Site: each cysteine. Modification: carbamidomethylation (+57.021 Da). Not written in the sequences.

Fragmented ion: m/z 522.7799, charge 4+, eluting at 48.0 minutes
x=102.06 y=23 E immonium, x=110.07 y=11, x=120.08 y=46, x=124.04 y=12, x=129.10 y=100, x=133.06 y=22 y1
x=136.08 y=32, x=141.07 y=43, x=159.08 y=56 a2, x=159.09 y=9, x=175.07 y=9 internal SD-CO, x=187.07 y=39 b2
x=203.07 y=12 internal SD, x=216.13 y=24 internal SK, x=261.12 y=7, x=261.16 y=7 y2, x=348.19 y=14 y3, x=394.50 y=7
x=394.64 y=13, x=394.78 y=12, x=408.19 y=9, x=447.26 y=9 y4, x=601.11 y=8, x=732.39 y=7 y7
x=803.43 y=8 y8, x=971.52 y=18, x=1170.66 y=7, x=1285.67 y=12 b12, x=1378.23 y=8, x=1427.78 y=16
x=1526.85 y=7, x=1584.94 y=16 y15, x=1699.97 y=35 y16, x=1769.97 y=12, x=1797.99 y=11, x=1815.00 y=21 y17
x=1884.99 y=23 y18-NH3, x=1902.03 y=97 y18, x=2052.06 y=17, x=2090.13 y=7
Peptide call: GESDDSILRLAKADGIVSKN (prob. 99%)
Mods: none
Monoisotopic mass: 2087.0859 Da
Precursor error: +2.2 ppm
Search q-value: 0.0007
Protein match: Small ribosomal subunit protein eS21 (Rps21, Q9CQR2)
Organism: Mus musculus
Measured neutral mass: 2087.090 Da

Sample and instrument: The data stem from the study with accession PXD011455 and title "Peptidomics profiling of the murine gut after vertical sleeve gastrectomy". Source organism: Mus musculus. Recorded for this sample: extract: 80% acetonitrile supernatant, HLB solid phase extraction, reduced and alkylated peptides. Prep note: protease digestion skipped. Mass spectrometer used: Q Exactive.